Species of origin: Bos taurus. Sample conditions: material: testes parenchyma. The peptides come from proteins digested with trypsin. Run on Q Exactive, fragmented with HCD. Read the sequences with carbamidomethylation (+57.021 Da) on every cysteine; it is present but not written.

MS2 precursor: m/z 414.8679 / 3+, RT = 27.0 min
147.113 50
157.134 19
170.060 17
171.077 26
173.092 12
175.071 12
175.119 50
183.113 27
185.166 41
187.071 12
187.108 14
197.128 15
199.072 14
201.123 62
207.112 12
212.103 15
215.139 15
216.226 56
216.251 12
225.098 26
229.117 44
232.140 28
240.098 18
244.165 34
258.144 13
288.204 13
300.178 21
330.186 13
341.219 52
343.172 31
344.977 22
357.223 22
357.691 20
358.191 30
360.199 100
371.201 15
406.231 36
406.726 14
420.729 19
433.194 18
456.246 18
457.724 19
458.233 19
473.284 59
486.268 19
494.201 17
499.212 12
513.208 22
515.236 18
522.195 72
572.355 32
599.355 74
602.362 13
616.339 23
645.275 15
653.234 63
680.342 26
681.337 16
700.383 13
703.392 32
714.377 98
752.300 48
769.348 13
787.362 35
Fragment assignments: y1 = 175.119, b2-H2O = 199.072, y2 = 232.140, int. VIQ = 341.219, y3-NH3 = 343.172, y3 = 360.199, y7^2 = 420.729, b8-H2O^2 = 433.194, y8^2 = 456.246, y4 = 473.284, b5-H2O = 522.195, y5 = 572.355, b6-H2O = 653.234, y6 = 703.392, b7-H2O = 752.300
Candidate sequences:
1. ESDAHMVIQGR | 99%
Theoretical neutral mass: 1241.5823 Da | Error: -0.3 ppm | Share of listed intensity explained: 35% | Cleavages seen: 8 of 10 | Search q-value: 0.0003 | Protein: Nuclear RNA export factor 3 (NXF3, Q0II93) | Protein positions: 43-53 | Residues whose order the peaks leave open: E1-D3